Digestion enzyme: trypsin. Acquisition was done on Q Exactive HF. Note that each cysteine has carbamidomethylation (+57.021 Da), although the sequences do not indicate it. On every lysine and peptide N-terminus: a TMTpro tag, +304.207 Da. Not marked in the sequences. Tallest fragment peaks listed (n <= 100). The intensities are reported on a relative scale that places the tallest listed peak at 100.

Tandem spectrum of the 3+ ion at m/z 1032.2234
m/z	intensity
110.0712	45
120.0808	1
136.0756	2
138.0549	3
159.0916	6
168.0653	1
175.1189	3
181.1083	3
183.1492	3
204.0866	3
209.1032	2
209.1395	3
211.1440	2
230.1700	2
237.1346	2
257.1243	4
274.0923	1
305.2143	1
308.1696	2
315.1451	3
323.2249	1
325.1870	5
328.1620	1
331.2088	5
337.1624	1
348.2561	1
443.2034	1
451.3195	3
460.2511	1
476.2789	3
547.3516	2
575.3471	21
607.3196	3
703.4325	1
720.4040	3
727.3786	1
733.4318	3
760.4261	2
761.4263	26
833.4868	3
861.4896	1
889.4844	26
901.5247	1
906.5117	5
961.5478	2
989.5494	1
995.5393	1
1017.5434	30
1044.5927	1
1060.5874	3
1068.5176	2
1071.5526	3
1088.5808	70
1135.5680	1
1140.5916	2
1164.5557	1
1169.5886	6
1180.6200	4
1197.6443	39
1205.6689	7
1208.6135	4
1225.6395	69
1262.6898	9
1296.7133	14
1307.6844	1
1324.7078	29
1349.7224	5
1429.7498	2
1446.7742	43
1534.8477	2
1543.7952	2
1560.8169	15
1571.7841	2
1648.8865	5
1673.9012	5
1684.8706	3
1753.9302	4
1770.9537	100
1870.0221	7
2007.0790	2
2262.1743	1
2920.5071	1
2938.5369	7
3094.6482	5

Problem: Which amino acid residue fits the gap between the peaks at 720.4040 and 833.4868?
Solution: Difference 113.0828, in line with leucine or isoleucine (L/I) (residue mass 113.0841).

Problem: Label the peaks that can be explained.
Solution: 175.1189 is y_1+ +R; 331.2088 is y_3+ +GV; 460.2511 is y_4+ +E; 607.3196 is y_5+ +F; 720.4040 is y_6+ +I; 833.4868 is y_7+ +I; 961.5478 is y_8+ +Q; 1205.6689 is y_10+ +PF; 1262.6898 is y_11+ +G; 1349.7224 is y_12+ +S; 1446.7742 is y_13+ +P; 1560.8169 is y_14+ +N; 1673.9012 is y_15+ +I; 1770.9537 is y_16+ +P; 1870.0221 is y_17+ +V; 2007.0790 is y_18+ +H; 476.2789 is b_2+ +GN; 575.3471 is b_3+ +V; 761.4263 is b_4+ +W; 889.4844 is b_5+ +Q; 1017.5434 is b_6+ +Q; 1088.5808 is b_7+ +A; 1225.6395 is b_8+ +H; 1324.7078 is b_9+ +V; 1534.8477 is b_11+ +PI; 1648.8865 is b_12+ +N; 2262.1743 is b_18+; 1429.7498 is y_13-NH3+; 1543.7952 is y_14-NH3+; 1753.9302 is y_16-NH3+; 995.5393 is y_18-NH3++; 1071.5526 is b_7-NH3+; 1208.6135 is b_8-NH3+; 1307.6844 is b_9-NH3+; 547.3516 is a_3+; 733.4318 is a_4+; 861.4896 is a_5+; 989.5494 is a_6+; 1060.5874 is a_7+; 1197.6443 is a_8+; 1296.7133 is a_9+; 3094.6482 is parent+; 181.1083 is AH-CO internal; 183.1492 is PI-CO internal; 209.1032 is AH internal; 209.1395 is HV-CO internal; 211.1440 is PI internal; 237.1346 is HV internal; 257.1243 is QQ internal; 308.1696 is AHV internal; 315.1451 is WQ internal; 325.1870 is PIN internal; 328.1620 is QQA internal; 337.1624 is QAH internal; 443.2034 is WQQ internal; 110.0712 is immonium H; 120.0808 is immonium F; 159.0916 is immonium W; 305.2143 is intact tag

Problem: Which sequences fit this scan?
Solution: {"GNVWQQAHVPINPSGPFQIIFEGVR": "firm"}